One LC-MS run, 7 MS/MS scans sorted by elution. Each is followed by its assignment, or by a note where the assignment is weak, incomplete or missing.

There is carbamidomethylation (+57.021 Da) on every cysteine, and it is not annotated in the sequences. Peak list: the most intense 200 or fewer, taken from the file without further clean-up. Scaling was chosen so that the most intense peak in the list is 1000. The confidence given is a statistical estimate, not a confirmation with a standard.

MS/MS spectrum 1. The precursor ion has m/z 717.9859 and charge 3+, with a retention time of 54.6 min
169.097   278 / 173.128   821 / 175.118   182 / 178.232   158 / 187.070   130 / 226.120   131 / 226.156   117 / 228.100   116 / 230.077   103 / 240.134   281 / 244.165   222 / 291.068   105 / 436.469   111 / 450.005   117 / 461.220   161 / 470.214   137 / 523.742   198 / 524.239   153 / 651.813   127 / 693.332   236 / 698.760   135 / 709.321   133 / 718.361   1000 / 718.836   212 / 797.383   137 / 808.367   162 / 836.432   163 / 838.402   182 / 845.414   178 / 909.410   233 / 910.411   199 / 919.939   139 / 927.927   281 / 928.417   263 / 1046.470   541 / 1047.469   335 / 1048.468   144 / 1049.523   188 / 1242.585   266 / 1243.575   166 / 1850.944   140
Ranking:
  S(ph)LGSEEINPVHTDNFQER 75%
  SLGS(ph)EEINPVHTDNFQER 15%
Positional isomers that this scan does not fully resolve.
Source protein: Fractalkine (Cx3cl1, O35188)
Matched peaks, taking the likeliest candidate: y1 at 175.118 | b3-H3PO4 at 240.134 | y8^2 at 523.742 | y8^2+i at 524.239 | y5 at 693.332 | y6 at 808.367 | y7 at 909.410 | y7+i at 910.411 | y16-NH3^2 at 927.927 | y8 at 1046.470 | y8+i at 1047.469 | y8+2i at 1048.468 | y10 at 1242.585

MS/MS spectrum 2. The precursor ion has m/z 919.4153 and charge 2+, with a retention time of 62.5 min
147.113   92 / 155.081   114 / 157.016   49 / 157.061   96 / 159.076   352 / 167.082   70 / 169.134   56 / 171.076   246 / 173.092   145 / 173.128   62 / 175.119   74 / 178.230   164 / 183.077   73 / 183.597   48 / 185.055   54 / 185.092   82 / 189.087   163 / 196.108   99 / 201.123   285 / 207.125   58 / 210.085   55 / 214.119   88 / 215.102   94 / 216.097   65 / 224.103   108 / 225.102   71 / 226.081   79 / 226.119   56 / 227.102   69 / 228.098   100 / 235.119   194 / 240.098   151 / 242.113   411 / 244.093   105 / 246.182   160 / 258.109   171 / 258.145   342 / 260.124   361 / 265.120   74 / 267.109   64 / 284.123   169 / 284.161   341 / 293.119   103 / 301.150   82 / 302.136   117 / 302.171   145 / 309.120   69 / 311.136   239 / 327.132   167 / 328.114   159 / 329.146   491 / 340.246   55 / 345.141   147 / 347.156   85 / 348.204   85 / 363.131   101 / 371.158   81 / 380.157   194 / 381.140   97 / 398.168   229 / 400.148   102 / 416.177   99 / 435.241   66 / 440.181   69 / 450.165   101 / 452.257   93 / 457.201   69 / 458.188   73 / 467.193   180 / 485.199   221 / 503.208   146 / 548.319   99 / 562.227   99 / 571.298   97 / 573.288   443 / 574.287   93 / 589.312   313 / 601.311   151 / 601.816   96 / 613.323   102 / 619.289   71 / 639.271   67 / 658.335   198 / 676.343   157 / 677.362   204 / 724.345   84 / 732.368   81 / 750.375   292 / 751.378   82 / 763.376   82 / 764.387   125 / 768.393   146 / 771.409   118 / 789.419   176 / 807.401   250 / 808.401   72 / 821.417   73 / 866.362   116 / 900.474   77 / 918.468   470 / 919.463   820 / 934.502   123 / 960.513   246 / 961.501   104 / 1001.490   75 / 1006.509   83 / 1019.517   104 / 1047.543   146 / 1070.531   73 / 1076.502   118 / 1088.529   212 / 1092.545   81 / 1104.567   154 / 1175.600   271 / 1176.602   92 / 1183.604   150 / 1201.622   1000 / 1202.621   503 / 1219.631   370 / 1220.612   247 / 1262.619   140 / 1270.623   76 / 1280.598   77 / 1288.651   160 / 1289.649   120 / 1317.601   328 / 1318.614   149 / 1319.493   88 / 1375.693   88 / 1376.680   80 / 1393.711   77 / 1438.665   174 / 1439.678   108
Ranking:
  SATSSSPGSPIHSLETS(ph)L 60%
  SATSSSPGSPIHSLET(ph)SL 15%
  SATSSSPGSPLHSLET(ph)SL 15%
Matched peaks, taking the likeliest candidate: b2 at 159.076 | y2-H3PO4 at 201.123 | b3-H2O at 242.113 | b3 at 260.124 | y3-H3PO4 at 302.171 | b4-H2O at 329.146 | b4 at 347.156 | int(PIH) at 348.204 | y3 at 400.148 | b5-H2O at 416.177 | b6-H2O at 503.208 | int(PIHSL) at 548.319 | int(PGSPIH) at 589.312 | int(PIHSLE) at 677.362 | y7-H3PO4 at 768.393 | y7 at 866.362 | y9 at 1076.502 | y12-H3PO4 at 1219.631 | y12 at 1317.601 | y12+i at 1318.614

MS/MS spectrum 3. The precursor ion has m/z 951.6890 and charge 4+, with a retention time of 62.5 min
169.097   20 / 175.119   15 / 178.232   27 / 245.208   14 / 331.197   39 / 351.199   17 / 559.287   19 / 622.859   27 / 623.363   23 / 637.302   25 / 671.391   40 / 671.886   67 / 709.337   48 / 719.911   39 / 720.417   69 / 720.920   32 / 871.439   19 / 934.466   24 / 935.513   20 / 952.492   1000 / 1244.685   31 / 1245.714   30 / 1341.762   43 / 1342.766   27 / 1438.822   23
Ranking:
  TVSET(ph)PAVPPVSEDEDDDDDATPPPVIAPRPEHTK 30%
  TVS(ph)ETPAVPPVSEDEDDDDDATPPPVIAPRPEHTK 15%
  T(ph)VSETPAVPPVSEDEDDDDDATPPPVIAPRPEHTK 5%
  TVSETPAVPPVS(ph)EDEDDDDDATPPPVIAPRPEHTK 5%
  anything else 45%
Positional isomers that this scan does not fully resolve.
Matched peaks, taking the likeliest candidate: y11^2 at 622.859 | y11^2+i at 623.363 | y12^2 at 671.391 | y13^2 at 719.911 | y8 at 935.513 | y12 at 1341.762 | y12+i at 1342.766 | y13 at 1438.822

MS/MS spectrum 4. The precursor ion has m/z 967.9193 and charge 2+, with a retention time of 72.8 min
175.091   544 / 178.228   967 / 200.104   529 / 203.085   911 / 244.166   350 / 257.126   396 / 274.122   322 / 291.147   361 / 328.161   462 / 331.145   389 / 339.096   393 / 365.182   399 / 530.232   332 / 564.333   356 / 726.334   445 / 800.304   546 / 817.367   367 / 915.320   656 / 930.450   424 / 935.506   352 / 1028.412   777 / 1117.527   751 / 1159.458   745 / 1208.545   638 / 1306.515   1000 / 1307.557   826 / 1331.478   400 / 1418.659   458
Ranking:
  AMAQQVFMLDTQCS(ph)PK 98%
PTMs: phosphorylation on S14
Backbone bonds with an ion: 9 of 15
Source protein: Brefeldin A-inhibited guanine nucleotide-exchange protein 3 (Arfgef3, Q3UGY8)
Matched peaks: a2 at 175.091 | int(AQ) at 200.104 | b2 at 203.085 | y2 at 244.166 | int(QQ) at 257.126 | b3 at 274.122 | int(AQQ) at 328.161 | int(MAQ) at 331.145 | b5 at 530.232 | y6 at 800.304 | y7-H3PO4 at 817.367 | y7 at 915.320 | y8-H3PO4 at 930.450 | y8 at 1028.412 | b10-H2O at 1117.527 | y9 at 1159.458 | y10-H3PO4 at 1208.545 | y10 at 1306.515

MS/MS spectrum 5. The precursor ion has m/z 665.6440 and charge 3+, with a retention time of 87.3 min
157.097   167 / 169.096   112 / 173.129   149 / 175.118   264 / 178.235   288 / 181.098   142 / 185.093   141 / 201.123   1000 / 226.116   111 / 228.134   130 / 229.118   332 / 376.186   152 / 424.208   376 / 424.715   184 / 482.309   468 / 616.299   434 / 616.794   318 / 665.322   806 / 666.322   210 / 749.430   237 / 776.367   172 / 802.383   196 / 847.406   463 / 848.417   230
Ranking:
  DLFSLDSEGPSPTS(ph)PPLR 80%
  DLFSLDSEGPSPT(ph)SPPLR 5%
Positional isomers that this scan does not fully resolve.
Source protein: PAXIP1-associated glutamate-rich protein 1A (Pagr1a, Q99L02)
Matched peaks, taking the likeliest candidate: int(PS-CO) at 157.097 | y1 at 175.118 | int(PS) at 185.093 | a2 at 201.123 | b2 at 229.118 | b3 at 376.186 | y7^2 at 424.208 | y4 at 482.309 | y7-H3PO4 at 749.430 | y7 at 847.406 | y7+i at 848.417

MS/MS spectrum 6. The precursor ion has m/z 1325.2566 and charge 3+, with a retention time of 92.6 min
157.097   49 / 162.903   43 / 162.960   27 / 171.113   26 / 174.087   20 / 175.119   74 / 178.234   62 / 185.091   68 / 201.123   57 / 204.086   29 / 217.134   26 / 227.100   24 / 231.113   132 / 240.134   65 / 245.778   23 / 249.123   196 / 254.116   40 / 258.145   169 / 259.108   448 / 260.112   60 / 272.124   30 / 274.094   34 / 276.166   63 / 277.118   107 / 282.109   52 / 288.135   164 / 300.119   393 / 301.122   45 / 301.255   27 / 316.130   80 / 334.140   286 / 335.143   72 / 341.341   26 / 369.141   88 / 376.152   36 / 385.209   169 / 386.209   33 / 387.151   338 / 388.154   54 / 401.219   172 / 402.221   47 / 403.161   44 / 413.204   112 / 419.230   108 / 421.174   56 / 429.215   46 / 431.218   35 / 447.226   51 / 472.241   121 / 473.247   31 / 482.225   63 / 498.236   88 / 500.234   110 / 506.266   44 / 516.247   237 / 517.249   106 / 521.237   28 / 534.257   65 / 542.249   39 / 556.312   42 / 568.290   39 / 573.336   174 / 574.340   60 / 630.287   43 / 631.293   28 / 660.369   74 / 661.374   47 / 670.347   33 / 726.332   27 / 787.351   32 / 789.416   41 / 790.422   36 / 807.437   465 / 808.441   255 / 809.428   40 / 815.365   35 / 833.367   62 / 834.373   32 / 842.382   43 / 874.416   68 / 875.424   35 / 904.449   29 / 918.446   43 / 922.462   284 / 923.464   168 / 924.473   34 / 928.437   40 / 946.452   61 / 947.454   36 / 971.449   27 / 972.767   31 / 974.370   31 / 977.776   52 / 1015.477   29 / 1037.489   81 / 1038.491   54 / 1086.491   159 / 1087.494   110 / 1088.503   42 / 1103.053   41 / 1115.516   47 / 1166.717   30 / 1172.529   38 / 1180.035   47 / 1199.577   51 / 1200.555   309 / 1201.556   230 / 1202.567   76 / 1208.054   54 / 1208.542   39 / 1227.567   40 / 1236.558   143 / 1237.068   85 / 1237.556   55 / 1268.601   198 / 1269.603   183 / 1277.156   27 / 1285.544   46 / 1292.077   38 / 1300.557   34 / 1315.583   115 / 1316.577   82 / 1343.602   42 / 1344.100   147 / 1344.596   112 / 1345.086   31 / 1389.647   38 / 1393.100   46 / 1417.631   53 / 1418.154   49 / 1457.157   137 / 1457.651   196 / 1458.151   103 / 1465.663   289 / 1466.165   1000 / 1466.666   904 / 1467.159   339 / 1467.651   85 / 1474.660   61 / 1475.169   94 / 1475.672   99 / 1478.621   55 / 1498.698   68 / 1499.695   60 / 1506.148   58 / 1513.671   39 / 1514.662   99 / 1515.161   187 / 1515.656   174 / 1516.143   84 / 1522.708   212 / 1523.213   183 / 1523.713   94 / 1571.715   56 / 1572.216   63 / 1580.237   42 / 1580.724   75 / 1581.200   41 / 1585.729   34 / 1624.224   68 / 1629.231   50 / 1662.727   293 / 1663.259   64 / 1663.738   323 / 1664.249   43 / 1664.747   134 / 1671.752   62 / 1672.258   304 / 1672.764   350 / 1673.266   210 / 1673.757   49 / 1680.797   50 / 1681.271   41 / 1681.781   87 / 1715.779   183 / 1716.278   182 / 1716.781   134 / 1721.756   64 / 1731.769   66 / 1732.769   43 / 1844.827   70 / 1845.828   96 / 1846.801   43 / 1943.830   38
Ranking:
  EFGISPSDIPFSQGGGSRPDLS(ph)PSYDYDDFSPSITR 90%
PTMs: phosphorylation on S22
Backbone bonds with an ion: 16 of 35
Source protein: Isoform 1 of Kinesin-like protein KIF2A (Kif2a, P28740-1)
Matched peaks: int(SP-CO) at 157.097 | int(GI) at 171.113 | y1 at 175.119 | int(SP) at 185.091 | int(IS) at 201.123 | int(GIS-H2O) at 240.134 | a2 at 249.123 | int(SPS-H2O) at 254.116 | int(GIS) at 258.145 | b2-H2O at 259.108 | b2-H2O+i at 260.112 | int(SPS) at 272.124 | y2 at 276.166 | b2 at 277.118 | int(PSD-H2O) at 282.109 | int(PSD) at 300.119 | int(PSD)+i at 301.122 | b3-H2O at 316.130 | b3 at 334.140 | b3+i at 335.143 | int(ISPS) at 385.209 | int(ISPS)+i at 386.209 | int(SPSD) at 387.151 | int(SPSD)+i at 388.154 | int(PSDI) at 413.204 | a4 at 419.230 | b4-H2O at 429.215 | b4 at 447.226 | b5-H2O at 516.247 | b5-H2O+i at 517.249 | b5 at 534.257 | y5-NH3 at 556.312 | y5 at 573.336 | y5+i at 574.340 | y6 at 660.369 | y6+i at 661.374 | y7 at 807.437 | y7+i at 808.441 | b8-H2O at 815.365 | b8 at 833.367 | b8+i at 834.373 | y8-H2O at 904.449 | y8 at 922.462 | y8+i at 923.464 | y8+2i at 924.473 | b9-H2O at 928.437 | b9 at 946.452 | b9+i at 947.454 | y9 at 1037.489 | y9+i at 1038.491 | b24-H3PO4^2 at 1199.577 | y10 at 1200.555 | y10+i at 1201.556 | y10+2i at 1202.567 | y11 at 1315.583 | y11+i at 1316.577 | y25-H3PO4^2 at 1343.602 | y27-H3PO4^2 at 1465.663 | y27-NH3^2 at 1506.148 | y27^2 at 1514.662 | y27^2+i at 1515.161 | y27^2+2i at 1515.656 | y14 at 1662.727 | y14+i at 1663.738 | y14+2i at 1664.747 | y31-H3PO4^2 at 1671.752 | y15-H3PO4 at 1731.769 | y15-H3PO4+i at 1732.769 | y16-H3PO4 at 1844.827 | y16-H3PO4+i at 1845.828

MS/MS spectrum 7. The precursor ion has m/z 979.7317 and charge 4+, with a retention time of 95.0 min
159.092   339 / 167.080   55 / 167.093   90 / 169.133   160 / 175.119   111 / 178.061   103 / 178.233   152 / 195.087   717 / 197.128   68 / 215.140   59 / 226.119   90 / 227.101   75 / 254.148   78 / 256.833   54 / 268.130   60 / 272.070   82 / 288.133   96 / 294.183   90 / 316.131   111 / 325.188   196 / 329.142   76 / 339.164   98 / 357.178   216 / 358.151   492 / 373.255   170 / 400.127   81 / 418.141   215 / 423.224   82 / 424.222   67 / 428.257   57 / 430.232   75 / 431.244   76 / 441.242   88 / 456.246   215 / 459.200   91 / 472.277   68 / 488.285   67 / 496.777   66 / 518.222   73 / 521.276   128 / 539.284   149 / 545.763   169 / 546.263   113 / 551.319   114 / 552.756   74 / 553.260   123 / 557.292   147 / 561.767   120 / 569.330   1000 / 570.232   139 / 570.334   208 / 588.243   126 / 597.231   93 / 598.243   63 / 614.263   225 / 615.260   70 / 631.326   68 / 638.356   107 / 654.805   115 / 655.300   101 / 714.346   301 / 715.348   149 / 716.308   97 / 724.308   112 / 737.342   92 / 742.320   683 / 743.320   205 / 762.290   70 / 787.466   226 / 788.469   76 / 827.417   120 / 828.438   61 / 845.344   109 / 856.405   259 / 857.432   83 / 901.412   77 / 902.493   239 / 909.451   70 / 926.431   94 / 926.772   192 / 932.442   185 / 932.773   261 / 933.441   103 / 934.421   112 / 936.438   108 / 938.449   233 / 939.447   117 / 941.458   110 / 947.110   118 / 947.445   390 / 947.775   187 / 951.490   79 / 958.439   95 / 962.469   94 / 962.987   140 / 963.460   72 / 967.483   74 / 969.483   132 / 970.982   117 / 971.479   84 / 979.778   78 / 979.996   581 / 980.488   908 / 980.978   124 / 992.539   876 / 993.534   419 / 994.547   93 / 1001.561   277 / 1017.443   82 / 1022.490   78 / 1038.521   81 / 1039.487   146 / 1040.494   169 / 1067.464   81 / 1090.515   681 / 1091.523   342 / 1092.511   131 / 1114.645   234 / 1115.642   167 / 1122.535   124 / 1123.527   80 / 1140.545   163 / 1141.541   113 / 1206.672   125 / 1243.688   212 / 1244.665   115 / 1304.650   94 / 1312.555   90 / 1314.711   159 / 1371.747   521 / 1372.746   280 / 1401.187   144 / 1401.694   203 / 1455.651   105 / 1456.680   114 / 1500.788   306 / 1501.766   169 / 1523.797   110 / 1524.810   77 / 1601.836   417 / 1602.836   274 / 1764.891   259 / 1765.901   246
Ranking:
  QCEPVQPVTTWEIASLPSTAVTSETLPGSLS(ph)PPVEK 85%
  QCEPVQPVTTWEIASLPSTAVTSETLPGS(ph)LSPPVEK 5%
Positional isomers that this scan does not fully resolve.
PTMs: phosphorylation on S31
Backbone bonds with an ion: 12 of 35
Source protein: Disks large homolog 1 (Dlg1, Q811D0)
Matched peaks, taking the likeliest candidate: imm(W) at 159.092 | b2-NH3 at 272.070 | int(PPV) at 294.183 | int(PVQ) at 325.188 | int(PSTA) at 357.178 | b3-H2O at 400.127 | b3 at 418.141 | int(PPVE) at 423.224 | int(PSTAV) at 456.246 | y4 at 472.277 | y10-H3PO4^2 at 496.777 | int(TTWE) at 518.222 | y10^2 at 545.763 | y10^2+i at 546.263 | y5-H2O at 551.319 | int(PSTAVT) at 557.292 | y5 at 569.330 | y5+i at 570.334 | b5-NH3 at 597.231 | b5 at 614.263 | y6-H3PO4 at 638.356 | int(PVTTWE) at 714.346 | int(PVTTWE)+i at 715.348 | b6-H2O at 724.308 | b6 at 742.320 | b6+i at 743.320 | y8 at 936.438 | b8 at 938.449 | b8+i at 939.447 | y10-H3PO4 at 992.539 | b9 at 1039.487 | b9+i at 1040.494 | y10 at 1090.515 | y10+i at 1091.523 | b10-H2O at 1122.535 | b10 at 1140.545 | b10+i at 1141.541 | y12-H3PO4 at 1206.672 | y12 at 1304.650 | b12 at 1455.651 | y15-H3PO4 at 1523.797 | y15-H3PO4+i at 1524.810
Probable co-eluting peptide: GHYTEGAELVDSVLDVVR [z=2] - y1 at 175.119 | b2 at 195.087 | b3 at 358.151 | y3 at 373.255 | b4 at 459.200 | y4 at 488.285 | b5 at 588.243 | y7 at 787.466 | b8 at 845.344 | y8 at 902.493 | y9 at 1001.561 | y10 at 1114.645 | y11 at 1243.688 | y13 at 1371.747 | y14 at 1500.788 | y15 at 1601.836 | y16 at 1764.891

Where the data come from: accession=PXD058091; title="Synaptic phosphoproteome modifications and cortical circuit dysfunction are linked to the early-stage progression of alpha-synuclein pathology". Sampled organism(s): Mus musculus. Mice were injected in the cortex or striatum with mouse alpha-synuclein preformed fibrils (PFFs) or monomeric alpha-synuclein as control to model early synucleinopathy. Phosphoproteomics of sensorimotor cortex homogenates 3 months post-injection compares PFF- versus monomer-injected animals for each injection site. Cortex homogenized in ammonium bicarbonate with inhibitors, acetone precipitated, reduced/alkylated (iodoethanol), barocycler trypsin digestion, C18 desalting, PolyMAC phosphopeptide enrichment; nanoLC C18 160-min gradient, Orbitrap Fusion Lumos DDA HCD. Sample details: strain: C57; material: sensorimotor cortex homogenate; treatment: alpha-synuclein preformed fibrils; time: 3 months post-injection; extract: phosphopeptide enrichment (PolyMAC). Proteins were subjected to digestion with trypsin. Spectra were acquired by HCD fragmentation; the instrument was Orbitrap Fusion Lumos.